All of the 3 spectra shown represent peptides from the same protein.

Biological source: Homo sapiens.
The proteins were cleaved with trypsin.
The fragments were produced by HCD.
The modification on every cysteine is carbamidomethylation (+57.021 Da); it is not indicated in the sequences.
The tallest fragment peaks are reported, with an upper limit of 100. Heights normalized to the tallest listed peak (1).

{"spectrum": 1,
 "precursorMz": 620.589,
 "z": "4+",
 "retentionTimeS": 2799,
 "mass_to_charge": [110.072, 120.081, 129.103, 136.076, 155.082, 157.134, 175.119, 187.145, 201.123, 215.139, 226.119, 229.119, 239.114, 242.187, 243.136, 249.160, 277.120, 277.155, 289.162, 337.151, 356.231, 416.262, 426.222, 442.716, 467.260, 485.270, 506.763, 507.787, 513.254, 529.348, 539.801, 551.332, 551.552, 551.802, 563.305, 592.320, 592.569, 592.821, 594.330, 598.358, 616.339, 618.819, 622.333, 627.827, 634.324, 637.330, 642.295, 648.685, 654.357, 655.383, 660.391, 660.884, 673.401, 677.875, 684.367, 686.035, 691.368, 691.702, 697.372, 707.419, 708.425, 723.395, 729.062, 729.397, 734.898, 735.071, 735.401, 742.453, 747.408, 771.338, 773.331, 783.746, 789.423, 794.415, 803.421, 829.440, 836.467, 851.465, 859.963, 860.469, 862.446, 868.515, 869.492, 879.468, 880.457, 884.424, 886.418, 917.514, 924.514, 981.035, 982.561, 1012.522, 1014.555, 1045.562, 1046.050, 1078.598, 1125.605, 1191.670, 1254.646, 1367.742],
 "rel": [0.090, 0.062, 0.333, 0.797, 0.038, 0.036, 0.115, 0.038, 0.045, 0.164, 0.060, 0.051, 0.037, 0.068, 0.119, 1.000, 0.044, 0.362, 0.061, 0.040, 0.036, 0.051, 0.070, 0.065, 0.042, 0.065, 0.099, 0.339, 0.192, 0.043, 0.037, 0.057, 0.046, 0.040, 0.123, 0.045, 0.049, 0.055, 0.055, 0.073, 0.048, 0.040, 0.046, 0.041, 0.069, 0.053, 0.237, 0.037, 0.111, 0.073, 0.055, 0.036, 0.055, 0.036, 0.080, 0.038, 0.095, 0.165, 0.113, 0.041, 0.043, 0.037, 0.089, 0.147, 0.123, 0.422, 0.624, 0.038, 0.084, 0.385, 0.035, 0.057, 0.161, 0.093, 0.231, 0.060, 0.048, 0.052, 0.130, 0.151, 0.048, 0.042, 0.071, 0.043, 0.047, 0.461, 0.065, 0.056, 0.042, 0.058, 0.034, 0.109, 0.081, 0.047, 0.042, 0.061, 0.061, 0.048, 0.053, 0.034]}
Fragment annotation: 175.12 (y1 +R) | 289.16 (y2 +N) | 426.22 (y3 +H) | 513.25 (y4 +S) | 642.30 (y5 +E) | 771.34 (y6 +E) | 884.42 (y7 +L) | 442.72 (y7²⁺) | 1012.52 (y8 +K) | 506.76 (y8²⁺) | 1125.61 (y9 +L) | 563.31 (y9²⁺) | 1254.65 (y10 +E) | 627.83 (y10²⁺) | 1367.74 (y11 +L) | 684.37 (y11²⁺) | 734.90 (y12²⁺ +T) | 803.42 (y13²⁺ +H) | 859.96 (y14²⁺ +I) | 616.34 (y15³⁺ +K) | 981.04 (y16²⁺ +N) | 654.36 (y16³⁺) | 1045.56 (y17²⁺ +E) | 697.37 (y17³⁺) | 735.07 (y18³⁺ +L) | 551.55 (y18⁴⁺) | 789.42 (y19³⁺ +Y) | 592.32 (y19⁴⁺) | 277.16 (b2 +LY) | 677.88 (b11²⁺) | 618.82 (y10-H2O²⁺) | 794.42 (y13-H2O²⁺) | 249.16 (a2) | 187.15 (internal TL-CO) | 215.14 (internal TL) | 239.11 (internal HT) | 242.19 (internal KI) | 243.14 (internal LE) | 356.23 (internal NKI) | 485.27 (internal LENK) | 110.07 (imm(H)) | 136.08 (imm(Y)) | 551.80 (y18⁴⁺ 13C) | 592.57 (y19⁴⁺ 13C) | 592.82 (y19⁴⁺ 13C2) | 735.40 (y18³⁺ 13C) | 860.47 (y14²⁺ 13C)
Plausible peptides: {"LYLENKIHTLELKLEESHNR": "high"}

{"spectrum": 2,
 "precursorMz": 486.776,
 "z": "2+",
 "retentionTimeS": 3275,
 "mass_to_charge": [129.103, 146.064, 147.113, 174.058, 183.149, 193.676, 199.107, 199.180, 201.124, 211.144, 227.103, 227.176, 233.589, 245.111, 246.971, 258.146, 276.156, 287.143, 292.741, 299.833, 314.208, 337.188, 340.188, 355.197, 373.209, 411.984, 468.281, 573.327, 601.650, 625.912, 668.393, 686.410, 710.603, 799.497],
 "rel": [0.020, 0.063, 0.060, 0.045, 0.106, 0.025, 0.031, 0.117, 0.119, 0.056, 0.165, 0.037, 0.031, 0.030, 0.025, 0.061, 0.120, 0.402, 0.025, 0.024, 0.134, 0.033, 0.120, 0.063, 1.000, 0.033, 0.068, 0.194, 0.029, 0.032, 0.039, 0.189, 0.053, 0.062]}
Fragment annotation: 147.11 (y1 +K) | 276.16 (y2 +E) | 373.21 (y3 +P) | 573.33 (y5 +SL) | 686.41 (y6 +L) | 799.50 (y7 +L) | 174.06 (b1 +[Acetyl]-M) | 287.14 (b2 +L) | 129.10 (y1-H2O) | 258.15 (y2-H2O) | 355.20 (y3-H2O) | 468.28 (y4-H2O) | 668.39 (y6-H2O) | 146.06 (a1) | 183.15 (internal LP-CO) | 199.11 (internal PE-CO) | 199.18 (internal LL-CO) | 201.12 (internal LS) | 211.14 (internal LP) | 227.10 (internal PE) | 227.18 (internal LL) | 314.21 (internal LLS) | 340.19 (internal LPE)
Plausible peptides: {"[Acetyl]-MLLSLPEK": "high"}

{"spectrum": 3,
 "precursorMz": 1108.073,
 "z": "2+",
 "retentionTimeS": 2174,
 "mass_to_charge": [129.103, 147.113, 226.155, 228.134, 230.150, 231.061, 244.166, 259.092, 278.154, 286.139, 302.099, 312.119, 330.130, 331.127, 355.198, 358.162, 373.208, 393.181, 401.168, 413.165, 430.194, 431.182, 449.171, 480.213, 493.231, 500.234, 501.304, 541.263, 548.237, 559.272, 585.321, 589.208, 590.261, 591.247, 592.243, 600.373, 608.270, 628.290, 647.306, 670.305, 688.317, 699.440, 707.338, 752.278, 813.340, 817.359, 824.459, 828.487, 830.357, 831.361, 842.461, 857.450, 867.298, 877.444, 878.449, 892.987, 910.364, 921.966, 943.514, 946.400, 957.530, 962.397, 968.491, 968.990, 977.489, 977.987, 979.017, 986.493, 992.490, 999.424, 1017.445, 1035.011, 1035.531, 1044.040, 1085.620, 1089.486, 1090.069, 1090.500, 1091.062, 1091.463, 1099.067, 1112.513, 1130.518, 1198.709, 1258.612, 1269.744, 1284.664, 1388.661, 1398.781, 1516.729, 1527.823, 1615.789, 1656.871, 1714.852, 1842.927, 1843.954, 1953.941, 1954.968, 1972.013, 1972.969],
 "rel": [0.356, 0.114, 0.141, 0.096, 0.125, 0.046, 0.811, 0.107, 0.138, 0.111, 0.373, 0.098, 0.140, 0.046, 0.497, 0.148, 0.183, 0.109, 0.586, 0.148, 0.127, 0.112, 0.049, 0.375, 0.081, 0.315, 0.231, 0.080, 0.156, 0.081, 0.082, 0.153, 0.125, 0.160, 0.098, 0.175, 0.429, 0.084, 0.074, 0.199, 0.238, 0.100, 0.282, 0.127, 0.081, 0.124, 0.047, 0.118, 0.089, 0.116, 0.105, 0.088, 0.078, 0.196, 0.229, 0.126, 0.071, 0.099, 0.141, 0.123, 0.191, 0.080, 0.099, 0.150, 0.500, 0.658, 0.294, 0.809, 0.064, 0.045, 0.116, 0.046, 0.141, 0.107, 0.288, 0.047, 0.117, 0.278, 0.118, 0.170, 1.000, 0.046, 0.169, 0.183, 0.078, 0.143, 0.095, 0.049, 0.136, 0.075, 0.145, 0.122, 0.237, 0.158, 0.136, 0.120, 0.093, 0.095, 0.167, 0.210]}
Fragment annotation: 147.11 (y1 +K) | 244.17 (y2 +P) | 373.21 (y3 +E) | 501.30 (y4 +K) | 600.37 (y5 +V) | 699.44 (y6 +V) | 828.49 (y7 +E) | 957.53 (y8 +E) | 1085.62 (y9 +K) | 1198.71 (y10 +I) | 1269.74 (y11 +A) | 1398.78 (y12 +E) | 1527.82 (y13 +E) | 1656.87 (y14 +E) | 892.99 (y15²⁺ +K) | 943.51 (y16²⁺ +T) | 979.02 (y17²⁺ +A) | 259.09 (b2 +EE) | 330.13 (b3 +A) | 431.18 (b4 +T) | 559.27 (b5 +K) | 688.32 (b6 +E) | 817.36 (b7 +E) | 946.40 (b8 +E) | 1017.45 (b9 +A) | 1130.52 (b10 +I) | 1258.61 (b11 +K) | 1615.79 (b14 +EEV) | 1714.85 (b15 +V) | 1842.93 (b16 +K) | 921.97 (b16²⁺) | 986.49 (b17²⁺ +E) | 1035.01 (b18²⁺ +P) | 129.10 (y1-H2O) | 226.16 (y2-H2O) | 355.20 (y3-H2O) | 312.12 (b3-H2O) | 413.17 (b4-H2O) | 541.26 (b5-H2O) | 670.31 (b6-H2O) | 999.42 (b9-H2O) | 1112.51 (b10-H2O) | 1953.94 (b17-H2O) | 1954.97 (b17-NH3) | 977.49 (b17-H2O²⁺) | 977.99 (b17-NH3²⁺) | 1099.07 (precursor-H2O²⁺) | 230.15 (internal TK) | 358.16 (internal EEV)
Plausible peptides: {"EEATKEEEAIKEEVVKEPK": "high"}

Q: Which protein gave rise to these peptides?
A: Cell cycle and apoptosis regulator protein 2 (CCAR2, Q8N163).

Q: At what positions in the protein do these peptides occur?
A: MLLSLPEK (559-566), EEATKEEEAIKEEVVKEPK (581-599), LYLENKIHTLELKLEESHNR (827-846).

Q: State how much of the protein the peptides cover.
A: Of the 923 residues in the protein, the peptides cover 47, or 5%.